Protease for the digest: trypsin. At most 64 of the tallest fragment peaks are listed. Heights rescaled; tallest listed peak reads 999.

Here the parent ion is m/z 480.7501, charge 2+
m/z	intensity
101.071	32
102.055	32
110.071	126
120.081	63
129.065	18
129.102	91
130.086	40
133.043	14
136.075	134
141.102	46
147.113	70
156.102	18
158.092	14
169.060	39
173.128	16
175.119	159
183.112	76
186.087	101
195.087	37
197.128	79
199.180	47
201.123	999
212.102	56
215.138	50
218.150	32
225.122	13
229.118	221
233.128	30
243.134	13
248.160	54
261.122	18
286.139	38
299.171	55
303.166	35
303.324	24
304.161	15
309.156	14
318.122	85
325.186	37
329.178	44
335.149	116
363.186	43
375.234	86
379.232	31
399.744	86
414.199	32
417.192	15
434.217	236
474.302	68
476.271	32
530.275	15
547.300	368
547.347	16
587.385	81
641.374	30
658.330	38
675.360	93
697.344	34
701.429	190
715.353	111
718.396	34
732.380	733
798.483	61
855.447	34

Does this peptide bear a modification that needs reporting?
Yes, list carbamidomethylation on C7.

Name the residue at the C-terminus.
Arginine, written R.

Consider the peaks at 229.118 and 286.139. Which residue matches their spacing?
Peak-to-peak difference 57.021; matches glycine (G), residue mass 57.021.

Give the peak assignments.
175.119 y1+ +R, 335.149 y2+ +C(+57.02), 434.217 y3+ +V, 547.300 y4+ +L, 675.360 y5+ +Q, 732.380 y6+ +G, 229.118 b2+ +DL, 286.139 b3+ +G, 414.199 b4+ +Q, 158.092 y1-NH3+, 318.122 y2-NH3+, 417.192 y3-NH3+, 530.275 y4-NH3+, 658.330 y5-NH3+, 715.353 y6-NH3+, 201.123 a2+, 186.087 GQ internal, 299.171 LGQ internal, 101.071 immonium Q, 133.043 immonium C(cam)

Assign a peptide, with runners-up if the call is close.
DLGQLVC(+57.02)R (confident, 99%)

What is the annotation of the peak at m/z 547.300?
The signal at m/z 547.300 corresponds to y4+, namely the last 4 residues (LVCR), charge 1+.

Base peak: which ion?
m/z 201.123 is assigned as a2+, that is, the first 2 residues (DL), charge 1+, minus CO.